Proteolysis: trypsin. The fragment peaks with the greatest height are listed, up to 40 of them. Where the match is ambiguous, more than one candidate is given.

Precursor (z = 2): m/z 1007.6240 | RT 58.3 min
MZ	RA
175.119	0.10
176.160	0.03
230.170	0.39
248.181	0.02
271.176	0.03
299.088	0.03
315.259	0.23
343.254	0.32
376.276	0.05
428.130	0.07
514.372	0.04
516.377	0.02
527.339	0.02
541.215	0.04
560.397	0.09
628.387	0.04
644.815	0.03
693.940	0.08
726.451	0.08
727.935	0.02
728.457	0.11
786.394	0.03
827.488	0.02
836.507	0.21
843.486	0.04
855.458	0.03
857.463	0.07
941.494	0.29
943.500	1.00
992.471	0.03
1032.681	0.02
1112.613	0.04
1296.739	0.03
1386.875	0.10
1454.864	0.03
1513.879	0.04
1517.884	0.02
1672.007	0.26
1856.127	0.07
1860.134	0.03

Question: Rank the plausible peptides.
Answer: (tmt)-IPSTPGSLK(tmt)DALK(tmt) (prob. 99%)

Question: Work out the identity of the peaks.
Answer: 230.170 is tag ion; 315.259 is a1; 343.254 is b1; 376.276 is y1; 527.339 is b3; 560.397 is y3; 628.387 is b4; 693.940 is y9^2; 727.935 is b10^2; 827.488 is int PGSLK(tmt)D; 836.507 is y12^2; 1032.681 is y5; 1386.875 is y9; 1454.864 is b10; 1672.007 is y12

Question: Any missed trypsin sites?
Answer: Missed cleavage count: 1; located after K9.

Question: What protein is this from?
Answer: Glutamine synthetase (Synpcc7942_2156, Q31L83), residues 411 to 423 (not unique: other genes encoding it, 2).

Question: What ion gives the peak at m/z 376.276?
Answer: m/z 376.276, ion y1, the last residue (K), charge 1+.

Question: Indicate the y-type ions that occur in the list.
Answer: y1, y3, y5, y9 and y12.